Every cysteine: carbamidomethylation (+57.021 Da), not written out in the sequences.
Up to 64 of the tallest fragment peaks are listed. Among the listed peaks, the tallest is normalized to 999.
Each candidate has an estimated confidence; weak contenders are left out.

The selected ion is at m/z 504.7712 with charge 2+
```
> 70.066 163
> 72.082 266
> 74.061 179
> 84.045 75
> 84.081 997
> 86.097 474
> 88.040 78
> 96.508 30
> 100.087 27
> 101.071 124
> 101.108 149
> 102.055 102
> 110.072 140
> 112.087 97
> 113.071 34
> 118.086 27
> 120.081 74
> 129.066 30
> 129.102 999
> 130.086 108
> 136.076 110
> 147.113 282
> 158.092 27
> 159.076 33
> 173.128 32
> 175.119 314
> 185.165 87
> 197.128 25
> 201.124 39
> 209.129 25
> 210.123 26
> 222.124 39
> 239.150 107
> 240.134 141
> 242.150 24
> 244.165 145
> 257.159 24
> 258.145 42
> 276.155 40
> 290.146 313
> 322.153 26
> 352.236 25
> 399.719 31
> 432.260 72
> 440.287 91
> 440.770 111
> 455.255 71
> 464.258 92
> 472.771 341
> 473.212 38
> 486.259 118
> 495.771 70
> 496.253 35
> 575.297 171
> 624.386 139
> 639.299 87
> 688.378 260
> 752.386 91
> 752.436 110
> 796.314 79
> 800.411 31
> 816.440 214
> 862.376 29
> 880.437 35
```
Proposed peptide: KQLAM(ox)VM(ox)R
Reliability: high
Modified residues: oxidation on M5 and oxidation on M7
Formula: C41H77N13O12S2
Explained intensity: 49%
Bonds covered: 5 of 7
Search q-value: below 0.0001
Protein match: Glia-derived nexin (SERPINE2, P07093)
Species: Homo sapiens
Neutral mass: 1007.528 Da
Matched peaks: imm(V) at 72.082 | imm(Q-NH3) at 84.045 | imm(K-NH3) at 84.081 | imm(L/I) at 86.097 | imm(Q) at 101.071 | a_1 at 101.108 | imm(R-NH3) at 112.087 | y_1-NH3 at 158.092 | y_1 at 175.119 | b_2-H2O at 239.150 | b_2-NH3 at 240.134 | b_2 at 257.159 | y_2 at 322.153 | b_3-H2O at 352.236 | precursor-CH4SO 2+ at 472.771 | precursor-H2O 2+ at 495.771 | precursor-NH3 2+ at 496.253 | y_5-CH4SO at 575.297 | y_5 at 639.299 | y_6-CH4SO at 688.378 | y_6 at 752.386 | y_7-CH4SO at 816.440 | y_7 at 880.437

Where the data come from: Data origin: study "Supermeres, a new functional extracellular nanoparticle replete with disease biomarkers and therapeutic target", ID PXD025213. Source organism: Homo sapiens. The digesting enzyme was trypsin. The mass spectrometer used was Q Exactive Plus, with HCD as the fragmentation method.